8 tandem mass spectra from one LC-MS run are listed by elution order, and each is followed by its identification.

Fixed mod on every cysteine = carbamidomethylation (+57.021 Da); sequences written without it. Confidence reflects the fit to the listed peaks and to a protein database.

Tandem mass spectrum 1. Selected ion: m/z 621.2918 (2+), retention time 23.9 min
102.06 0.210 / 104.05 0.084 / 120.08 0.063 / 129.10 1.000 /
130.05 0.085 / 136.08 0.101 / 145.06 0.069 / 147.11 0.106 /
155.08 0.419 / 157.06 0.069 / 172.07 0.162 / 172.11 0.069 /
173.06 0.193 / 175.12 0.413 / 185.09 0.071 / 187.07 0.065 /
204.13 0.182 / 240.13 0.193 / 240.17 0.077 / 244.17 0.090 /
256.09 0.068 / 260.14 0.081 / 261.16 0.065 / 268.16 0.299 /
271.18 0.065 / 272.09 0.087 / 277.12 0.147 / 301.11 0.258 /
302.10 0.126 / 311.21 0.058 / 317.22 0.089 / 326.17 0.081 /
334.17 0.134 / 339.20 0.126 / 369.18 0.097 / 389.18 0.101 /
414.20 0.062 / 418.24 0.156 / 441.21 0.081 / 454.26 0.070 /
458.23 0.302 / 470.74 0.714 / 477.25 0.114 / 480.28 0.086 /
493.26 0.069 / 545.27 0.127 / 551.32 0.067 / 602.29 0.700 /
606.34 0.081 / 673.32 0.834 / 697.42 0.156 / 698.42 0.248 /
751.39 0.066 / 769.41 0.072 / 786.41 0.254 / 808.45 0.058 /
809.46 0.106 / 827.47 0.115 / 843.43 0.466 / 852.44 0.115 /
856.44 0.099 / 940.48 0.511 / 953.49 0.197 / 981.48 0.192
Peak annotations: 102.06 immonium E, 145.06 a2+, 155.08 internal-PG, 173.06 b2+, 175.12 y1+, 185.09 internal-SP, 187.07 internal-GE, 268.16 internal-PGL, 302.10 b3+, 339.20 internal-PGLA, 441.21 y4-NH3+, 458.23 y4+, 470.74 y10++, 545.27 y5+, 602.29 y6+, 673.32 y7+, 786.41 y8+, 843.43 y9+, 940.48 y10+
Peptide matches:
- DGEPGLAGSPGER (firm)
Protein: Collagen alpha-1(II) chain-like isoform X1 (LOC116304474, A0A6P8IT22)
Neutral mass: 1240.569 Da
Likely interfering peptide: MKETAEAYLGK [z=2] - 147.11 y1+, 204.13 y2+, 260.14 b2+, 317.22 y3+, 389.18 b3+, 480.28 y4+, 551.32 y5+, 751.39 y7+, 852.44 y8+, 981.48 y9+

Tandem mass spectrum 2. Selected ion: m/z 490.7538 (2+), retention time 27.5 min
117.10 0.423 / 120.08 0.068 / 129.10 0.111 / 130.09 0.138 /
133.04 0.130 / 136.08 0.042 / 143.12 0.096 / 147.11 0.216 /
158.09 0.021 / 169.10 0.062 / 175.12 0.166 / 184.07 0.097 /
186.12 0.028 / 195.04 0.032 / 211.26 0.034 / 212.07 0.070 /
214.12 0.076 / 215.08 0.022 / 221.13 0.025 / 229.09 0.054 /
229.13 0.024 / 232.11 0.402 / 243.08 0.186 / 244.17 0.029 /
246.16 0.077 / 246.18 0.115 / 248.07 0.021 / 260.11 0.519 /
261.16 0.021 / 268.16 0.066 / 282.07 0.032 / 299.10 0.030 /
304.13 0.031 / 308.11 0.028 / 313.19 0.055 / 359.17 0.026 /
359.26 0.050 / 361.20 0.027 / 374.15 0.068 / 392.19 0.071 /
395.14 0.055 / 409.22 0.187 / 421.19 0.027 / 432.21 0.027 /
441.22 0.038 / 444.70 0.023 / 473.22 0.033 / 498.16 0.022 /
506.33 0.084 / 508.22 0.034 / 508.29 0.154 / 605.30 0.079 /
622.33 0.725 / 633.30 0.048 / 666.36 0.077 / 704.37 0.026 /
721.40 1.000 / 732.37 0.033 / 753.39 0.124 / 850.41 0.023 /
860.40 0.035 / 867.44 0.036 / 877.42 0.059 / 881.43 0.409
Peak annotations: 133.04 immonium C(cam), 136.08 immonium Y, 158.09 y1-NH3+, 175.12 y1+, 186.12 internal-VN-CO, 214.12 internal-VN, 229.13 y2-NH3+, 232.11 a2+, 246.16 y2+, 260.11 b2+, 313.19 internal-VNV, 359.17 b3+, 361.20 y6++, 374.15 internal-CVN, 392.19 y3-NH3+, 409.22 y3+, 441.22 y7++, 473.22 b4+, 508.29 y4+, 605.30 y5-NH3+, 622.33 y5+, 704.37 y6-NH3+, 721.40 y6+, 881.43 y7+
Peptide matches:
- VCVNVYAR (firm)
Neutral mass: 979.493 Da
Likely interfering peptide: NNSCFLVK [z=2] - 147.11 y1+, 229.09 b2+, 246.18 y2+, 359.26 y3+, 506.33 y4+, 666.36 y5+, 753.39 y6+, 867.44 y7+

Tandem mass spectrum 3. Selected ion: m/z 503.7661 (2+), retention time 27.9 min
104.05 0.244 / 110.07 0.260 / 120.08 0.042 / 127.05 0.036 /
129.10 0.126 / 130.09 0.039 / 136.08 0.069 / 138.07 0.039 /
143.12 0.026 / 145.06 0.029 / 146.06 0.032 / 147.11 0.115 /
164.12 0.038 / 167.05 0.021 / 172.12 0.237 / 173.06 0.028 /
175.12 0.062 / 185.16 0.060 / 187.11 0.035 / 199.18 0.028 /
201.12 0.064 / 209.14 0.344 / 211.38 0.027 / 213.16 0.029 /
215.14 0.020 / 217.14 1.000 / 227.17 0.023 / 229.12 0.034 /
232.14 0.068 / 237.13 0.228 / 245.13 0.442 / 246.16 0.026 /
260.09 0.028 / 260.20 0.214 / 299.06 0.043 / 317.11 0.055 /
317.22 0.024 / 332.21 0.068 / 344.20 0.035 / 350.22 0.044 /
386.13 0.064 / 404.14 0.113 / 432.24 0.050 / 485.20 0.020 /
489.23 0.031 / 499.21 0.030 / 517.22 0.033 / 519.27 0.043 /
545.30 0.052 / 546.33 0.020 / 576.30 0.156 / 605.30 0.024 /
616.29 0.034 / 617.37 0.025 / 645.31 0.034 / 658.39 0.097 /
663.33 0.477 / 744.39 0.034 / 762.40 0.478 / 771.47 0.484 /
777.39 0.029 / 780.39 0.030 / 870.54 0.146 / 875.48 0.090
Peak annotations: 104.05 immonium M, 127.05 internal-SG-H2O, 129.10 y1-H2O+, 130.09 y1-NH3+, 145.06 internal-SG, 147.11 y1+, 173.06 internal-GD, 185.16 internal-LV-CO, 187.11 internal-VS, 201.12 internal-DI-CO, 213.16 internal-LV, 217.14 a2+, 229.12 internal-DI, 245.13 b2+, 260.09 internal-SGD, 260.20 y2+, 317.11 internal-GSGD, 344.20 b3+, 432.24 y4+, 519.27 y5+, 576.30 y6+, 645.31 y7-H2O+, 663.33 y7+, 744.39 y8-H2O+, 762.40 y8+, 875.48 y9+
Peptide matches:
- MLVSGSGDIK (firm)
Protein: T-complex protein 1 subunit zeta-like (LOC116290380, A0A6P8HKX7)
Neutral mass: 1005.518 Da
Likely interfering peptide: HVILLAEGR [z=2] - 175.12 y1+, 232.14 y2+, 237.13 b2+, 350.22 b3+, 545.30 y5+, 658.39 y6+, 771.47 y7+, 870.54 y8+

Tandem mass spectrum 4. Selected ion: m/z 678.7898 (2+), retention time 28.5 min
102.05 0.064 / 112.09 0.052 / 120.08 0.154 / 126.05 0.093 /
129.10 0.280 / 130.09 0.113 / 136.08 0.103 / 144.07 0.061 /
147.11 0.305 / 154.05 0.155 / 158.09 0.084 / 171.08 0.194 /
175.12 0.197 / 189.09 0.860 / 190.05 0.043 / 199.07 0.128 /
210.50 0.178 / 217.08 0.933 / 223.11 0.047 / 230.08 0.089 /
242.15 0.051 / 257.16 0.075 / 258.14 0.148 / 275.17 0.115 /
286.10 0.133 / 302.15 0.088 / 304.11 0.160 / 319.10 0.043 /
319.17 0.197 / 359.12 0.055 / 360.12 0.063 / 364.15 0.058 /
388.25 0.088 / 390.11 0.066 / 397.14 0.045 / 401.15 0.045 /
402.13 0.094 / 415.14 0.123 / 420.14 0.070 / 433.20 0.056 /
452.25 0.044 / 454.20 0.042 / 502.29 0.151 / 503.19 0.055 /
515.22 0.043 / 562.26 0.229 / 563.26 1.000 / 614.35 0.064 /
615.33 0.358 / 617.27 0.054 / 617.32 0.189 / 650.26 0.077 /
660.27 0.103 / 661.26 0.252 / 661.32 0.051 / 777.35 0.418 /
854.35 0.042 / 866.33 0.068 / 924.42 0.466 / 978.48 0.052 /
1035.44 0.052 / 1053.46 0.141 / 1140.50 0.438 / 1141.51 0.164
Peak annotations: 102.05 immonium E, 120.08 immonium F, 129.10 y1-H2O+, 130.09 y1-NH3+, 147.11 y1+, 189.09 a2+, 199.07 b2-H2O+, 217.08 b2+, 230.08 internal-DN, 242.15 internal-LQ, 257.16 y2-H2O+, 258.14 y2-NH3+, 275.17 y2+, 286.10 b3-H2O+, 304.11 b3+, 364.15 internal-SEF, 388.25 y3+, 390.11 internal-CDN, 415.14 b4-H2O+, 454.20 y7-NH3++, 502.29 y4+, 503.19 internal-CDNL, 617.32 y5+, 777.35 y6+, 924.42 y7+, 1035.44 y8-H2O+, 1053.46 y8+, 1140.50 y9+
Peptide matches:
- SESEFCDNLQK (firm)
Protein: Nck-associated protein 1 homolog isoform X2 (LOC116294716, A0A6P8I037)
Neutral mass: 1355.565 Da

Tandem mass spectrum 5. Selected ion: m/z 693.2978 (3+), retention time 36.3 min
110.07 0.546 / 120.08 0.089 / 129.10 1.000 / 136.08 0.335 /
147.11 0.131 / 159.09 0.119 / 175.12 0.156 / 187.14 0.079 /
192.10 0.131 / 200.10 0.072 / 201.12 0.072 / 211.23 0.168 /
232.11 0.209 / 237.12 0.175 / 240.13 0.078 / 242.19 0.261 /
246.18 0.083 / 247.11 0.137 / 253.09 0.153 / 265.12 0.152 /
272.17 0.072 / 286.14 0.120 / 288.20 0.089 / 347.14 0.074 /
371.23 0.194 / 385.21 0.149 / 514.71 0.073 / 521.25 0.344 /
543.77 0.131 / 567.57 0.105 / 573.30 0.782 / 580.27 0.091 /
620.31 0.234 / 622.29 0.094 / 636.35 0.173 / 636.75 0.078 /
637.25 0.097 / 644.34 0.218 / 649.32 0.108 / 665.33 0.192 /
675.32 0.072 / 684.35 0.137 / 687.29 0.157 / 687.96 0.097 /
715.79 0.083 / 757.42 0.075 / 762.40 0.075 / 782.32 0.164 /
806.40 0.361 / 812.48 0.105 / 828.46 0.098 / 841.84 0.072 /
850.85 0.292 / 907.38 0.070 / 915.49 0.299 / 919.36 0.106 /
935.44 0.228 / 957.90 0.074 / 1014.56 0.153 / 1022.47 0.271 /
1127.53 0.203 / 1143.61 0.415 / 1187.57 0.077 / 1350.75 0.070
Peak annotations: 110.07 immonium H, 136.08 immonium Y, 159.09 immonium W, 175.12 y1+, 237.12 a2+, 247.11 b2-H2O+, 265.12 b2+, 347.14 internal-VSC, 521.25 y4+, 567.57 y13+++, 580.27 y9++, 620.31 y5+, 636.75 b10++, 637.25 b10++ M+1, 687.29 precursor-H2O+++, 782.32 y12++, 806.40 y6+, 841.84 y13-H2O++, 850.85 y13++, 907.38 y14++, 919.36 b7+, 935.44 y7+, 957.90 y15++, 1022.47 y8+
Peptide matches:
- YTIHDECHSEWVSCVR (firm)
Protein: Small ribosomal subunit protein RACK1 (LOC116294139, A0A6P8HXZ7)
Neutral mass: 2076.872 Da

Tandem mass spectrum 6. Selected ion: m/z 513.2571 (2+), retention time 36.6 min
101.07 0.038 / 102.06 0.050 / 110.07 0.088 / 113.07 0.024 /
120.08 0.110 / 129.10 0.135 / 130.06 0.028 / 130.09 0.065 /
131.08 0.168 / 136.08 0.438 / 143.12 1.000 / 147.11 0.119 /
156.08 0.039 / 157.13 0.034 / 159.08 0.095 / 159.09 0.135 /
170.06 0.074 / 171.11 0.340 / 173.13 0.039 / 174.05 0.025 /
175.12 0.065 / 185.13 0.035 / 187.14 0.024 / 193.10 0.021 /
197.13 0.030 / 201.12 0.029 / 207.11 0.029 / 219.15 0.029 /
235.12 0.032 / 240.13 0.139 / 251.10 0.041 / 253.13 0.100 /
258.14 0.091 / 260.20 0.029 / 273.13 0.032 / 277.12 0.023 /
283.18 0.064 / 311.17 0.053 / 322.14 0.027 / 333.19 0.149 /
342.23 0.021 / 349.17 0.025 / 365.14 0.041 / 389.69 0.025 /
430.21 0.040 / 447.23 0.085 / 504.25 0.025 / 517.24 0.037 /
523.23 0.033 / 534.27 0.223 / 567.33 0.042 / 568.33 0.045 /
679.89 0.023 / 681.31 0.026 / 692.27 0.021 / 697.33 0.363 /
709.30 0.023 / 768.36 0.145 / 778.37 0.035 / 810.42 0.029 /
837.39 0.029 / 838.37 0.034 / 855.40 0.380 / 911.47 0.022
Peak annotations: 129.10 y1-H2O+, 130.09 y1-NH3+, 131.08 internal-SA-CO, 136.08 immonium Y, 143.12 a2+, 147.11 y1+, 159.08 internal-SA, 159.09 immonium W, 171.11 b2+, 173.13 internal-LS-CO, 201.12 internal-LS, 240.13 b3-H2O+, 251.10 internal-YS, 258.14 b3+, 311.17 b4-H2O+, 322.14 internal-SAY, 333.19 y2+, 349.17 y5++, 365.14 internal-YSN, 430.21 y3-NH3+, 447.23 y3+, 504.25 precursor-H2O++, 517.24 y4-NH3+, 534.27 y4+, 697.33 y5+, 768.36 y6+, 837.39 y7-H2O+, 838.37 y7-NH3+, 855.40 y7+
Peptide matches:
- GLSAYSNWK (firm)
Neutral mass: 1024.500 Da

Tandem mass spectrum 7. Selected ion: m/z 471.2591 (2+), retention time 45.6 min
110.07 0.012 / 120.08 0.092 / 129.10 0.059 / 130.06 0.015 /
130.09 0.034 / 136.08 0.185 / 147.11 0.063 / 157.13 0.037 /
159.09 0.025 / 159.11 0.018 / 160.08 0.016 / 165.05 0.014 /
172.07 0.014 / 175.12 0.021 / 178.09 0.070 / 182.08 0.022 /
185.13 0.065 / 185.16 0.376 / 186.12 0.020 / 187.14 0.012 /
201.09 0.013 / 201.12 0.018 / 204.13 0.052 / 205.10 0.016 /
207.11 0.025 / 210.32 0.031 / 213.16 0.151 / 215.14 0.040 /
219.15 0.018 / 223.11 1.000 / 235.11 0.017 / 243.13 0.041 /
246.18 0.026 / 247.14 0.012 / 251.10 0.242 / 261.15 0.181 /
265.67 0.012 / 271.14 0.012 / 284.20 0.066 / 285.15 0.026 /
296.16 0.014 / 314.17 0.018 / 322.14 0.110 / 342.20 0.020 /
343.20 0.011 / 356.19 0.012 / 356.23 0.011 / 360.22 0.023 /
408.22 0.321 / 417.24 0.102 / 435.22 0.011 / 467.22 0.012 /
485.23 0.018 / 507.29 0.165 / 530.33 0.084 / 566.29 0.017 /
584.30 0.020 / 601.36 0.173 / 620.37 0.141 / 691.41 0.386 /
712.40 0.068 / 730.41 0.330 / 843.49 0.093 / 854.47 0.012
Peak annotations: 120.08 immonium F, 129.10 y1-H2O+, 130.09 y1-NH3+, 136.08 immonium Y, 147.11 y1+, 157.13 internal-AL-CO, 185.13 internal-AL, 185.16 internal-LV-CO, 186.12 y2-H2O+, 204.13 y2+, 205.10 internal-FG, 207.11 internal-YA-CO, 213.16 internal-LV, 219.15 internal-VF-CO, 223.11 a2+, 235.11 internal-YA, 247.14 internal-VF, 251.10 b2+, 261.15 y3+, 284.20 internal-ALV, 322.14 b3+, 360.22 internal-LVF, 408.22 y4+, 435.22 b4+, 507.29 y5+, 620.37 y6+, 691.41 y7+, 854.47 y8+
Peptide matches:
- SYALVFGGK (firm)
Neutral mass: 940.504 Da

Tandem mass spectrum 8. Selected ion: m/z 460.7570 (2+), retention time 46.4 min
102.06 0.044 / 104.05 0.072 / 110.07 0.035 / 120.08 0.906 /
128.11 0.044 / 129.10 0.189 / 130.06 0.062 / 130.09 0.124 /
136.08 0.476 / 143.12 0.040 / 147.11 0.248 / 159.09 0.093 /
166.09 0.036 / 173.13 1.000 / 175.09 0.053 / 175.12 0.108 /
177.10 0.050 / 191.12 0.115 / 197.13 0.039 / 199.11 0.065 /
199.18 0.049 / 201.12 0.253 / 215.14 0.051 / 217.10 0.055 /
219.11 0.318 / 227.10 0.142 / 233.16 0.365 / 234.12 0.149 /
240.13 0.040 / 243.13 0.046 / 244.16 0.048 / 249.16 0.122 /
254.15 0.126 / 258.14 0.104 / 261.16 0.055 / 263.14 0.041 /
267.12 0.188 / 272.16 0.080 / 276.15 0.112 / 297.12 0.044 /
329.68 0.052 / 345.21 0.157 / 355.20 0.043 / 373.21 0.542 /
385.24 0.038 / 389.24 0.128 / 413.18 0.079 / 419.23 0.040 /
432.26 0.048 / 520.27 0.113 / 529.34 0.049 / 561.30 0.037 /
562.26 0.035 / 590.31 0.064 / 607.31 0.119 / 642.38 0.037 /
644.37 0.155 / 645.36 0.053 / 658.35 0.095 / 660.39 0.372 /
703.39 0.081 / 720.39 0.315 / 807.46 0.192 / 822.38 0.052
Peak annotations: 102.06 immonium E, 120.08 immonium F, 129.10 y1-H2O+, 130.09 y1-NH3+, 147.11 y1+, 173.13 a2+, 199.11 internal-PE-CO, 201.12 b2+, 227.10 internal-PE, 258.14 y2-H2O+, 276.15 y2+, 355.20 y3-H2O+, 373.21 y3+, 520.27 y4+, 607.31 y5+, 645.36 b6+, 720.39 y6+
Peptide matches:
- SILSFPEK (firm)
Protein: Dynactin subunit 1 (LOC116291280, A0A6P8HNU3)
Neutral mass: 919.499 Da
Likely interfering peptide: LFGTIIEK [z=2] - 261.16 b2+, 389.24 y3+, 419.23 b4+, 660.39 y6+, 807.46 y7+

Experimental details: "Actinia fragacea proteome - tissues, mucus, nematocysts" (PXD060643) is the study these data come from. The specimen is from Actinia fragacea. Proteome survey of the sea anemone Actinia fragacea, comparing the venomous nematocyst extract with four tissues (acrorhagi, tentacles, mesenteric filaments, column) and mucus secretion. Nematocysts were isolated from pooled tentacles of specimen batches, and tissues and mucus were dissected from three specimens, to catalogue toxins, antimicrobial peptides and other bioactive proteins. Experimental condition: material: nematocysts; extract: SDT buffer protein extract, trypsin digest. Proteolysis was carried out with trypsin. Source instrument: Q Exactive HF.